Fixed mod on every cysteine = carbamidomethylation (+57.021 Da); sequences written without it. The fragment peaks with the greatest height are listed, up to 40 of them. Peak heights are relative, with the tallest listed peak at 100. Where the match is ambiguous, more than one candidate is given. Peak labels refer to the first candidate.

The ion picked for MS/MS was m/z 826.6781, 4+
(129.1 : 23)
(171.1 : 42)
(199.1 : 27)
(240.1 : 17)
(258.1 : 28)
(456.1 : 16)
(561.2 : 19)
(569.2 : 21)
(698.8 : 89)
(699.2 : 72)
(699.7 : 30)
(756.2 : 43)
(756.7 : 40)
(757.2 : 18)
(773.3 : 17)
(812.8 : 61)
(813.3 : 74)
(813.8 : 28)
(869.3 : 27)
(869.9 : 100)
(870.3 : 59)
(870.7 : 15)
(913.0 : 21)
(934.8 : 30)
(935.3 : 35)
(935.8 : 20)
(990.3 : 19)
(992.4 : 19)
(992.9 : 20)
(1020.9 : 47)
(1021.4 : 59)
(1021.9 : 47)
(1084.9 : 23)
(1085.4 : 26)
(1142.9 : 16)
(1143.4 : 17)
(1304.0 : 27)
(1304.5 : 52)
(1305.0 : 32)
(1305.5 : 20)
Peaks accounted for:
561.2,y_4
698.8,y_12++
813.3,y_14++
869.3,y_15++
935.3,y_16++
992.4,y_17++
1021.4,y_18++
1085.4,y_19++
1142.9,y_20++
1304.5,y_23++
199.1,b_2
456.1,b_4
569.2,b_5
171.1,a_2
756.2,y_13++ or y_20-H2O+++
Likeliest peptide: VVEQLKPLLDKGDMIIDGGNSLYEDTERR
Certainty: 0.99
Elemental formula: C142H235N39O49S | Calculated monoisotopic mass: 3302.6817 Da | Mass error: +0.5 ppm | Matched intensity: 40% | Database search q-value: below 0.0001 | Source protein: 6-phosphogluconate dehydrogenase, decarboxylating (Tery_1834, Q114I4)

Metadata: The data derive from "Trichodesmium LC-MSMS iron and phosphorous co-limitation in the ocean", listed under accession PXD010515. Sample from Trichodesmium erythraeum IMS101. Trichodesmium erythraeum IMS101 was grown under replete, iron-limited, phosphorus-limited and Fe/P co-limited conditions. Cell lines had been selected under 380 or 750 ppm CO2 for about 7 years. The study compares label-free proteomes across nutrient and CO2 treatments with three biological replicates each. Experimental condition: strain: IMS101. Proteins were digested with trypsin. Data acquired on Orbitrap Fusion. Fragment m/z values are accurate only to about 0.5.